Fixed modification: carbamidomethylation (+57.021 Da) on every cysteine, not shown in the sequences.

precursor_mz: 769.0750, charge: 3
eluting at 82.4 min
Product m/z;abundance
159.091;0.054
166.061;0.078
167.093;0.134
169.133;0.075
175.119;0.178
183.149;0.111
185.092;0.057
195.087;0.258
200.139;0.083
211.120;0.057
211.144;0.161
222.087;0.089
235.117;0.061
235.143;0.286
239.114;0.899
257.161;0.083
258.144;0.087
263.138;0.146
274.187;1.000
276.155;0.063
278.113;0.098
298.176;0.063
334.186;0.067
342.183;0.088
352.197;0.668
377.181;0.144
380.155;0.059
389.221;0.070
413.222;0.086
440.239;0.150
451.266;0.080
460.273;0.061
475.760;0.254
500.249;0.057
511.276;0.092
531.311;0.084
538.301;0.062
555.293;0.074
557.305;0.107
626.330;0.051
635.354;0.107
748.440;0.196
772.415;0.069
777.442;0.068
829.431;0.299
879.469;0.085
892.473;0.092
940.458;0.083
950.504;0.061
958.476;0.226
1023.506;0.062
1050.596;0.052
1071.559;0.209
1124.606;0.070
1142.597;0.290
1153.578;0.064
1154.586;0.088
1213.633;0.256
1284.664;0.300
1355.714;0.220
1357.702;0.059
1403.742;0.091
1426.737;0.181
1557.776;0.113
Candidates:
1. THLVSPIMAAAAALEGHFVDVR - 99%
Molecular formula: C103H165N29O29S; Theoretical neutral mass: 2304.2049 Da; Matched intensity: 77%; Backbone bonds with an ion: 18 of 21
Peak annotations: y_1 +R at 175.119, y_2 +V at 274.187, y_3 +D at 389.221, y_6 +HFV at 772.415, y_7 +G at 829.431, y_8 +E at 958.476, y_9 +L at 1071.559, y_10 +A at 1142.597, y_11 +A at 1213.633, y_12 +A at 1284.664, y_13 +A at 1355.714, y_14 +A at 1426.737, y_15 +M at 1557.776, b_2 +TH at 239.114, b_3 +L at 352.197, b_4 +V at 451.266, b_5 +S at 538.301, b_6 +P at 635.354, b_7 +I at 748.440, b_8 +M at 879.469, b_8++ at 440.239, b_9 +A at 950.504, b_9++ at 475.760, b_10++ +A at 511.276, y_2-NH3 at 257.161, y_8-H2O at 940.458, y_10-H2O at 1124.606, b_3-H2O at 334.186, a_2 at 211.120, GH-CO internal at 167.093, PI-CO internal at 183.149, SP internal at 185.092, GH internal at 195.087, PI internal at 211.144, SPI internal at 298.176, PIM internal at 342.183, PIMA internal at 413.222, PIMAAA internal at 555.293

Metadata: The sample analysed here came from Hyphomicrobium sp. MC8b. Cell pellets lysed in LDS buffer with bead beating; short SDS-PAGE, single gel band in-gel trypsin digestion; nanoLC C18 90-min gradient on Q Exactive HF, Top20 data-dependent HCD, label-free quantification. The sample: strain: MC8b; material: cells; medium: mineral minimal medium; time: exponential phase; genome: PRJEB40967. enzyme=trypsin. What were the spectra measured on? Q Exactive HF.